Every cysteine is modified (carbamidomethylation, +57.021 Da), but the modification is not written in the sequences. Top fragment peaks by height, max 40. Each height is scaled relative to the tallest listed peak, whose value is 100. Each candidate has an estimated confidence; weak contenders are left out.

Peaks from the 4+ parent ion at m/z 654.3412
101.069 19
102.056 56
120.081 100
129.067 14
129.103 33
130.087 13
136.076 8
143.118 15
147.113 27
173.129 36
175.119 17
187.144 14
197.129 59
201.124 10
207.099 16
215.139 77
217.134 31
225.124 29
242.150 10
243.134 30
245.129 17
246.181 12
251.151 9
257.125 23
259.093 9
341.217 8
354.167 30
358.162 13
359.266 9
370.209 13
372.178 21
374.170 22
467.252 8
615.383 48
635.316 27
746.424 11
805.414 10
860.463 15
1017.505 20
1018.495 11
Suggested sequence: SIEELQALAENLTGKPDAVPFTDR, low
Ions assigned: y1 at 175.119 | y5 at 635.316 | y7 at 805.414 | y9 at 1017.505 | b2 at 201.124 | y3-NH3 at 374.170 | a2 at 173.129 | imm(E) at 102.056 | imm(F) at 120.081
Probably co-isolated: EIELEDPFENMGAQLVK, 3+, precursor 654.66. Ions: y1 at 147.113 | b2 at 243.134 | y2 at 246.181 | y3 at 359.266 | b3 at 372.178 | y6 at 615.383 | y7 at 746.424 | y8 at 860.463

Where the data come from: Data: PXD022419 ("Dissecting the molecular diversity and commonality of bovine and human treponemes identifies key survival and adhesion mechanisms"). The sample: material: cell pellet. Proteolysis: trypsin. Spectra were acquired on Q Exactive.